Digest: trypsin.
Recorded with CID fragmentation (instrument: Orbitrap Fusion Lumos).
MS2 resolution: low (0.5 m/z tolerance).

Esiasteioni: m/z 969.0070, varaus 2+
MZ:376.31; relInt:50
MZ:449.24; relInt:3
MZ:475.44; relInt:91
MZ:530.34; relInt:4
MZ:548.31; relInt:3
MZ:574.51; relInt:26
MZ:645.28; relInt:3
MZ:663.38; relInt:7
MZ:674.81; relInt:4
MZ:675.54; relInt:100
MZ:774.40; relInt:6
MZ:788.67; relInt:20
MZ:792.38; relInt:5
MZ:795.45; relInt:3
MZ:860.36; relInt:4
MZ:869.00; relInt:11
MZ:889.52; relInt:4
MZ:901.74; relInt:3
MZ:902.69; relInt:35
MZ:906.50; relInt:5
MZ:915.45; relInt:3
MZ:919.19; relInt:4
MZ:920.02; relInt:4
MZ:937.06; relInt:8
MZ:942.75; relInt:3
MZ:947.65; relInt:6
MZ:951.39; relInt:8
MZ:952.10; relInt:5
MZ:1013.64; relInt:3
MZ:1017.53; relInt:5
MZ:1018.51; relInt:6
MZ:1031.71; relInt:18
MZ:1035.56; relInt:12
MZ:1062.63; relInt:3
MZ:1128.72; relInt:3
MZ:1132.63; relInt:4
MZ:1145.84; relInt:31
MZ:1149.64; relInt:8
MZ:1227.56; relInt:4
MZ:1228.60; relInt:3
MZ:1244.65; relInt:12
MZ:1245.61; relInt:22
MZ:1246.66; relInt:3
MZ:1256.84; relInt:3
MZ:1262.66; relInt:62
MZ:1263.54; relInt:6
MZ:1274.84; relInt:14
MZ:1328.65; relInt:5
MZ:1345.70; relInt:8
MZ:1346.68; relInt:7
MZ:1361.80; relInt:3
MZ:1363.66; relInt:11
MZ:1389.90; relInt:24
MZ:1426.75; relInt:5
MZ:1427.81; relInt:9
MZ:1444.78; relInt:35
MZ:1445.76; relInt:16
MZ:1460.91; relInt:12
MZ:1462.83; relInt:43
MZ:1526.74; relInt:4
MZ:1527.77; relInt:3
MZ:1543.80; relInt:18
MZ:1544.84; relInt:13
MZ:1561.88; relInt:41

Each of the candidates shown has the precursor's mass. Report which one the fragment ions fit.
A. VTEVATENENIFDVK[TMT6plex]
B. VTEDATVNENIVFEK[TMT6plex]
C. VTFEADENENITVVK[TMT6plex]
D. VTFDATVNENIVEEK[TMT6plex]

C
For the b and y ions, the match counts are 6 for A, 4 for B, 24 for C and 5 for D.

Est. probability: 99%
Fragment annotation:
y1	376.31
y2	475.44
y3	574.51
y4	675.54
y5	788.67
y6	902.69
y7	1031.71
y8	1145.84
y9	1274.84
y10	1389.90
y11	1460.91
y12^2+	795.45
y13^2+	869.00
b5	548.31
b6	663.38
b7	792.38
b8	906.50
b9	1035.56
b10	1149.64
b11	1262.66
b12	1363.66
b13	1462.83
b14	1561.88
y7-H2O	1013.64
y8-NH3	1128.72
y9-H2O	1256.84
b5-H2O	530.34
b6-H2O	645.28
b7-H2O	774.40
b8-NH3	889.52
b9-H2O	1017.53
b9-NH3	1018.51
b10-NH3	1132.63
b11-H2O	1244.65
b11-NH3	1245.61
b12-H2O	1345.70
b13-H2O	1444.78
b14-H2O	1543.80
b11-NH3 isotope	1246.66
b11 isotope	1263.54